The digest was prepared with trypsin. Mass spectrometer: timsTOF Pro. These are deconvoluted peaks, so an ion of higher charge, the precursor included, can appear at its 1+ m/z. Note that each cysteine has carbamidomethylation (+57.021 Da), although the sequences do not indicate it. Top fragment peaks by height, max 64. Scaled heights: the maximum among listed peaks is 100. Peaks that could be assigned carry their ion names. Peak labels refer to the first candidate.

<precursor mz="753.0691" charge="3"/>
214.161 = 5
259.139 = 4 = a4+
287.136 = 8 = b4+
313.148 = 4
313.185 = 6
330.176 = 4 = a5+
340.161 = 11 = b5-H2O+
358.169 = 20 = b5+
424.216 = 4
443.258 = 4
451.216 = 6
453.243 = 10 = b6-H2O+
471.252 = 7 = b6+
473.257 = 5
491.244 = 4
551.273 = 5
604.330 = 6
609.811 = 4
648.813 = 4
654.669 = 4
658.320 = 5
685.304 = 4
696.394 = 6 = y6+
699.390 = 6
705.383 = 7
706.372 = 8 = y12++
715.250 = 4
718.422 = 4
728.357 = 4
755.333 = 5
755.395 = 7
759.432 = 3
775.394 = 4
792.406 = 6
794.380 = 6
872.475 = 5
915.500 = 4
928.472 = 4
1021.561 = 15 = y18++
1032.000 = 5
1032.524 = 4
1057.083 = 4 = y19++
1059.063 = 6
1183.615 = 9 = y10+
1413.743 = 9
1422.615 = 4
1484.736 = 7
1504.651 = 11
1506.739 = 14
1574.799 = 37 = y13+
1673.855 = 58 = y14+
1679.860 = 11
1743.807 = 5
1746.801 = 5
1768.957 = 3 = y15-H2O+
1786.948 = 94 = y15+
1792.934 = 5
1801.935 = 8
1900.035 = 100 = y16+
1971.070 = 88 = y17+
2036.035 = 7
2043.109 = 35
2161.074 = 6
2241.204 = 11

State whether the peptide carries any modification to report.
No, none to report.

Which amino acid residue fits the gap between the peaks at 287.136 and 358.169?
The gap comes to 71.033. The residue that fits is alanine (A), residue mass 71.037.

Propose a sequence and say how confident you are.
GSAAAIIVYDITKEETFSTLK (very strong)

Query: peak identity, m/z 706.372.
m/z: 706.372 | Ion: y12++ | Description: the last 12 residues (DITKEETFSTLK), charge 2+

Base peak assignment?
m/z 1900.035 represents y16+, namely the last 16 residues (IIVYDITKEETFSTLK), charge 1+.

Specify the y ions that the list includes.
y6, y10, y12, y13, y14, y15, y16, y17, y18 and y19.